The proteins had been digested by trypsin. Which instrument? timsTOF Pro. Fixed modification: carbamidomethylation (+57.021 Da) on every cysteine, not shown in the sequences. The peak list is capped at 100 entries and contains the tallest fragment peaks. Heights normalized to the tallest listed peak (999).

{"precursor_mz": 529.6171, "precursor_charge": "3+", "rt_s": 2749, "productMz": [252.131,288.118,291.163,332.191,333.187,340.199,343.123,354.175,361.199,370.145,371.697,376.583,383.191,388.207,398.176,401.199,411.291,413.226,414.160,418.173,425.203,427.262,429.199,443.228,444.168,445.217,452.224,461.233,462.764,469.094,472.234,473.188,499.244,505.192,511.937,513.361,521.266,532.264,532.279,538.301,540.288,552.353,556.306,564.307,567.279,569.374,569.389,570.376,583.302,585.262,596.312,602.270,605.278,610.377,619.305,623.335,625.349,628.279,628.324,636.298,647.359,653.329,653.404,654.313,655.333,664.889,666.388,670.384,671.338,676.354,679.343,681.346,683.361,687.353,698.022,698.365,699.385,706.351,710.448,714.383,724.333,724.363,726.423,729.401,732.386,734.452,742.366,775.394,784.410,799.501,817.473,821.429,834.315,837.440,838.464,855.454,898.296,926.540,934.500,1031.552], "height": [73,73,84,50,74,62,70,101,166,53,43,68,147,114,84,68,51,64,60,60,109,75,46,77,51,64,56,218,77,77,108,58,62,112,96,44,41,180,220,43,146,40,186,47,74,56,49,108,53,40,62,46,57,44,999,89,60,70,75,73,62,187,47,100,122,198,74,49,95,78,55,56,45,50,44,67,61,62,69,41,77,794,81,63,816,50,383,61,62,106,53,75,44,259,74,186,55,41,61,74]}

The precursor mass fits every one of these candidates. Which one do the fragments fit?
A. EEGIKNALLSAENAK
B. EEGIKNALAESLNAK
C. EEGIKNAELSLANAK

EEGIKNALLSAENAK (A). Matching the b and y ions to the spectrum gives 13 for A, 10 for B and 8 for C.

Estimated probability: 99%
Peak annotations: 332.191 is y3+ | 461.233 is y4+ | 532.279 is y5+ | 619.305 is y6+ | 732.386 is y7+ | 664.889 is y13++ | 729.401 is y14++ | 429.199 is b4+ | 671.338 is b6+ | 742.366 is b7+ | 371.697 is b7++ | 855.454 is b8+ | 628.324 is b12++ | 443.228 is y4-H2O+ | 602.270 is y6-NH3+ | 714.383 is y7-H2O+ | 653.329 is b6-H2O+ | 654.313 is b6-NH3+ | 724.363 is b7-H2O+ | 837.440 is b8-H2O+ | 676.354 is b13-H2O++ | 288.118 is a3+